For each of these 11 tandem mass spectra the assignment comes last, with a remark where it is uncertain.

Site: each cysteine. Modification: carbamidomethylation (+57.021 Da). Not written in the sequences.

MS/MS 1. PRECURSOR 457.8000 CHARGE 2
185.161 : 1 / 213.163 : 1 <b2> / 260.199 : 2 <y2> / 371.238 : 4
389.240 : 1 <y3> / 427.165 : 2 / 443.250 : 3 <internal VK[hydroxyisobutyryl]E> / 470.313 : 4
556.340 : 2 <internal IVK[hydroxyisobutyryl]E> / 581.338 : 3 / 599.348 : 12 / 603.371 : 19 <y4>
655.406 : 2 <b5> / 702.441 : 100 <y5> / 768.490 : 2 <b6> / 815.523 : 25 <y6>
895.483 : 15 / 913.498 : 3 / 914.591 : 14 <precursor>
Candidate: VIVK[hydroxyisobutyryl]ELK
Assignment confidence: 0.45
Also possible: VLVK[hydroxyisobutyryl]ELK [0.45]
The sequence fits with Ile and with Leu.
Measured neutral mass: 913.585 Da

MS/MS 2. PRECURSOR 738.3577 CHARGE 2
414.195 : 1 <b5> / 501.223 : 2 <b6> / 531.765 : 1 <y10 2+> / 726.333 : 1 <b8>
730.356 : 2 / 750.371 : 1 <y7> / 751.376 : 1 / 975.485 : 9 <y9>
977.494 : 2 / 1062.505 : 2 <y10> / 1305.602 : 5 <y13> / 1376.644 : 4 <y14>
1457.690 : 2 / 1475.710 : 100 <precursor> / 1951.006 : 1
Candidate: VAGADSPQSSSK[Lactyl]GGR
Assignment confidence: 0.40
Measured neutral mass: 1474.701 Da

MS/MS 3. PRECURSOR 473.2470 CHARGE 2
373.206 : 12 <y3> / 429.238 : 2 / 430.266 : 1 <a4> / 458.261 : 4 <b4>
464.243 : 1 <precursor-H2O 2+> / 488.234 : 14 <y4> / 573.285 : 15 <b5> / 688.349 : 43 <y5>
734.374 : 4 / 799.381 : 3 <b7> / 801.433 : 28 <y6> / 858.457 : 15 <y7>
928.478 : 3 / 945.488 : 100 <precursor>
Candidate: SGLK[Lactyl]DPEK
Assignment confidence: 0.90
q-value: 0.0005 | Measured neutral mass: 944.479 Da

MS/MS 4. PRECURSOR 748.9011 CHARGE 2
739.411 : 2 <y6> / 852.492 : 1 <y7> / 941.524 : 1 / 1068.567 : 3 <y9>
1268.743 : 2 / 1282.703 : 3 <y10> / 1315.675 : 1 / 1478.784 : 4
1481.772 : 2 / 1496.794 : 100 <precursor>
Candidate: DVK[hydroxyisobutyryl]DTILHDNLK
Assignment confidence: 0.40
Measured neutral mass: 1495.788 Da

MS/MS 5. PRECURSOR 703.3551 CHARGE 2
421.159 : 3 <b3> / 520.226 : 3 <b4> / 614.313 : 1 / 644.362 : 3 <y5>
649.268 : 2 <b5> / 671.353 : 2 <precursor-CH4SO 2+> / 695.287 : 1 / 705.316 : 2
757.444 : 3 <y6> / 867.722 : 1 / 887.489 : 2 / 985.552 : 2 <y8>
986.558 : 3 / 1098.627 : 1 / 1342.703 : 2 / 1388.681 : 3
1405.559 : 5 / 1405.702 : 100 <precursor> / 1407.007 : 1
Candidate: M[Oxidation]CLVEIEK[Lactyl]APK
Assignment confidence: 0.35
Measured neutral mass: 1404.696 Da

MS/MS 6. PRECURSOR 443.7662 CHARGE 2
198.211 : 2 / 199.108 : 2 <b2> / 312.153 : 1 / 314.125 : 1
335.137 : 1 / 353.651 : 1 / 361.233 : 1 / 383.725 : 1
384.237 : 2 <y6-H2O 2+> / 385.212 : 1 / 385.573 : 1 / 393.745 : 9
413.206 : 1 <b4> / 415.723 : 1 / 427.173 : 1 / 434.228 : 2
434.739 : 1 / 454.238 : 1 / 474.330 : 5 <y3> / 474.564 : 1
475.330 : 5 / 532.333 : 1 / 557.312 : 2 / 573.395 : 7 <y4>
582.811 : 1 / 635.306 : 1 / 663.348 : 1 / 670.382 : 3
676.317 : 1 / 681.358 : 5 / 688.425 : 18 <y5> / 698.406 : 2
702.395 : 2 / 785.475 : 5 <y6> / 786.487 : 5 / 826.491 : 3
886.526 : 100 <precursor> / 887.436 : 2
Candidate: TPDVLK[hydroxyisobutyryl]K
Assignment confidence: 0.65
Also possible: TPDVLKK[hydroxyisobutyryl] [0.25]
The doubt is over which residue is modified.
Measured neutral mass: 885.518 Da

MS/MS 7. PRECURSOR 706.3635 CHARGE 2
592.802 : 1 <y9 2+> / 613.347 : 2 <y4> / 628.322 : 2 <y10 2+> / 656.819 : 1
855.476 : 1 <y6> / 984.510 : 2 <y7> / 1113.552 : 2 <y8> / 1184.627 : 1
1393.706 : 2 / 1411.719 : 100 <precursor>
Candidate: VGAAEEELHK[hydroxyisobutyryl]SR
Assignment confidence: 0.35
Measured neutral mass: 1410.712 Da

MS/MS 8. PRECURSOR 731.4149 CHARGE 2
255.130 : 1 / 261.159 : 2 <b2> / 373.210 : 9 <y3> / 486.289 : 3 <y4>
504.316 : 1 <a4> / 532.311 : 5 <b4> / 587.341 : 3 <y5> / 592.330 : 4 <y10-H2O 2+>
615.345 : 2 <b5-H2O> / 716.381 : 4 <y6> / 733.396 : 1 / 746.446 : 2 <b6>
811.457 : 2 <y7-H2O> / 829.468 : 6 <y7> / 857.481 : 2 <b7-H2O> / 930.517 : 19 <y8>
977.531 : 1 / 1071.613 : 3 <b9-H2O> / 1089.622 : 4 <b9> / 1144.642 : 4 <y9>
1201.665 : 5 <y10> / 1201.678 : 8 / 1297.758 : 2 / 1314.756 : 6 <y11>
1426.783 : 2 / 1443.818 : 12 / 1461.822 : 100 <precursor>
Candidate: FIGK[hydroxyisobutyryl]TLETLPEK
Assignment confidence: 0.90
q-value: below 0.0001 | Measured neutral mass: 1460.815 Da

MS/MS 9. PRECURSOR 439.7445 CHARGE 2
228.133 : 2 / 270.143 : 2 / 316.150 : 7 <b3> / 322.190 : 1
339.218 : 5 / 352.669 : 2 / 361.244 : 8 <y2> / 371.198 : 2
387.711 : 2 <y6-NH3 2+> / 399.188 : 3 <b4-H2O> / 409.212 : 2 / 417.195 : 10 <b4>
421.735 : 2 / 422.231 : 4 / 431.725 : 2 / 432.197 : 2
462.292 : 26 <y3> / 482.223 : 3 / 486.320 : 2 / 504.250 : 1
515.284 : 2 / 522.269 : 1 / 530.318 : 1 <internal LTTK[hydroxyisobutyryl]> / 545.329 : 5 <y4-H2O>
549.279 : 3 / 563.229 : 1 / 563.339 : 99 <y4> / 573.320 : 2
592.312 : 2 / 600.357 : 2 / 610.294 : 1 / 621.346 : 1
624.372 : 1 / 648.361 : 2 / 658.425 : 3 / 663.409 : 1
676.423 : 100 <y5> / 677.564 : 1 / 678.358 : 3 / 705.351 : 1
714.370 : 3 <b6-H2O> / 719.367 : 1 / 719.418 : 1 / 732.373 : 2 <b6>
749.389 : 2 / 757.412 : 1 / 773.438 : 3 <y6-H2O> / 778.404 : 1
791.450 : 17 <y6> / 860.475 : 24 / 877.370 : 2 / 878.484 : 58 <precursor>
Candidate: SDLTTK[hydroxyisobutyryl]K
Assignment confidence: 0.85
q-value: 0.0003 | Measured neutral mass: 877.474 Da

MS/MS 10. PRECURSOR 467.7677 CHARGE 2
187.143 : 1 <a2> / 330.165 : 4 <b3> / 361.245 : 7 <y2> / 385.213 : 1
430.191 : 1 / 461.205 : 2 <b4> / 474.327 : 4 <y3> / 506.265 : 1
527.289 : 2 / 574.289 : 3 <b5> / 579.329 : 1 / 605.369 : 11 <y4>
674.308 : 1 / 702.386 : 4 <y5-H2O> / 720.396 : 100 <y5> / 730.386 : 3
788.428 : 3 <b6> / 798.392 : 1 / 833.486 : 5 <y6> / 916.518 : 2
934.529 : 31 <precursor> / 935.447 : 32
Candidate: TLDMIK[hydroxyisobutyryl]K
Assignment confidence: 0.90
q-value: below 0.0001 | Measured neutral mass: 933.521 Da

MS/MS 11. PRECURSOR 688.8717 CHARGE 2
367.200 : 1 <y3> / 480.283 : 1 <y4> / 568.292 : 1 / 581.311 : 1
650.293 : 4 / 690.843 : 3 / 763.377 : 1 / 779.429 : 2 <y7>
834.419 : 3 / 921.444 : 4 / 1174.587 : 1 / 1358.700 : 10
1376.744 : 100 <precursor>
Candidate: PSAK[hydroxyisobutyryl]QLADIGYK
Assignment confidence: 0.35
Measured neutral mass: 1375.729 Da

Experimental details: Taxonomy: Mus musculus. Enzyme: trypsin. Instrument used: timsTOF Pro. The peak lists were processed by MaxQuant, which moves fragments of known charge to their 1+ m/z.